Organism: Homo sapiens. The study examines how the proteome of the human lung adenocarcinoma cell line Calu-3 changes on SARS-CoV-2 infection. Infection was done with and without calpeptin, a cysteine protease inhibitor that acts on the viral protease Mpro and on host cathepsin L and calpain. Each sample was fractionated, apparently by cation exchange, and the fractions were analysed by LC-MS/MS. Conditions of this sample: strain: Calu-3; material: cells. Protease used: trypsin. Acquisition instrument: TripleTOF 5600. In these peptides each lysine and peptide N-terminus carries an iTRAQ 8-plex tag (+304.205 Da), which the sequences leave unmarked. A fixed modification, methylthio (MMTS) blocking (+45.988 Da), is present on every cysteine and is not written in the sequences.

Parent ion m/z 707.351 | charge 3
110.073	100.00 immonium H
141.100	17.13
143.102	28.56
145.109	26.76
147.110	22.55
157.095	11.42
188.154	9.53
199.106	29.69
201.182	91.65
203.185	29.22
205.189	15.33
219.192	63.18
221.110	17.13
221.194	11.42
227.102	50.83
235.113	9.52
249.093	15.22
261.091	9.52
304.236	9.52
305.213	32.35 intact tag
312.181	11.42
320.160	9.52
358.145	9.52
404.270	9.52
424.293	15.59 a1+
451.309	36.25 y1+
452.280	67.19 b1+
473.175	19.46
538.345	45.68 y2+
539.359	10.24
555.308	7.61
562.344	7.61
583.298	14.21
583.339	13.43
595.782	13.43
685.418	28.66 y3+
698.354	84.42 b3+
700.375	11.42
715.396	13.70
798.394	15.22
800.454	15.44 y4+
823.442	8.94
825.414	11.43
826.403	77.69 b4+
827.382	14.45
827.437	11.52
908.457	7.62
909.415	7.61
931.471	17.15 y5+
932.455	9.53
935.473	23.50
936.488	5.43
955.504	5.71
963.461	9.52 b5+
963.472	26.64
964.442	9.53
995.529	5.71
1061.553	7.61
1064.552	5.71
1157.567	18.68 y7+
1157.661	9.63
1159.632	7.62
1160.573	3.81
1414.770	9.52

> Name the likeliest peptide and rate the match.
FMDQHPEMDFSK
Estimated probability: 0.99

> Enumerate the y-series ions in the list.
y1, y2, y3, y4, y5 and y7.

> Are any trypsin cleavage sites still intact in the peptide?
None.

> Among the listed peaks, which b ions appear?
b1, b3, b4 and b5.